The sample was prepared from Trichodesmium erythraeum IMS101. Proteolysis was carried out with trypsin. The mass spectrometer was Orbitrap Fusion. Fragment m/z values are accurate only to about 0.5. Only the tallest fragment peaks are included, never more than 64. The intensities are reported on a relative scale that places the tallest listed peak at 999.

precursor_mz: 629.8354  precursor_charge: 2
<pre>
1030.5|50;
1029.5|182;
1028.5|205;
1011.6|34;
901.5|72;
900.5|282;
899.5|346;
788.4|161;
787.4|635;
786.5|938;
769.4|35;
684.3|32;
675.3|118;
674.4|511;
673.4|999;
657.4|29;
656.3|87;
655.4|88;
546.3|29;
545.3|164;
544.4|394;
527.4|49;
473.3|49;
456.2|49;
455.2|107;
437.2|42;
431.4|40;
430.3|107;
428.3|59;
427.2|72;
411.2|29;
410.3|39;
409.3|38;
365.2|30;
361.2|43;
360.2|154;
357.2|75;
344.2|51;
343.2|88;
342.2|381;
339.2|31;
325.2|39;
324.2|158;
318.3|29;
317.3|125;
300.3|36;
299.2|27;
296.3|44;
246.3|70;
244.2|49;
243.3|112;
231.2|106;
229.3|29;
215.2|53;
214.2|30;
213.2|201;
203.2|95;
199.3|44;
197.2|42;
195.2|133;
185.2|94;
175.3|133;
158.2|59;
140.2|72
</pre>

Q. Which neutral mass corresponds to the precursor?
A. The m/z less the proton mass (1.00728), all multiplied by 2, is 1257.656 Da.

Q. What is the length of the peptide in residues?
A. Residue count: 11.

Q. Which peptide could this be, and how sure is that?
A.
* ETELIENLAAR (prob. 99%)

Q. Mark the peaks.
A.
y(6) 673.4
y(7) 786.5
y(6) isotope 674.4
y(5) 544.4
b(3)-H2O 342.2
y(8) 899.5
y(9) 1028.5
b(2)-H2O 213.2
y(5) isotope 545.3
b(3) 360.2
y(1) 175.3
y(3) 317.3
y(4) 430.3
b(4)-H2O 455.2
b(2) 231.2
a(2) 203.2
y(6)-H2O 655.4
y(2) 246.3
y(1)-NH3 158.2
b(4) 473.3
y(5)-NH3 527.4
b(3) isotope 361.2
y(4) isotope 431.4
y(3)-NH3 300.3
y(7)-NH3 769.4
y(9)-NH3 1011.6
y(2)-NH3 229.3
y(3)-H2O 299.2

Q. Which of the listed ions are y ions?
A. y1, y2, y3, y4, y5, y6, y7, y8 and y9.

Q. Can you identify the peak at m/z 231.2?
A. The peak at m/z 231.2 comes from b(2), that is, the first 2 residues (ET), charge 1+.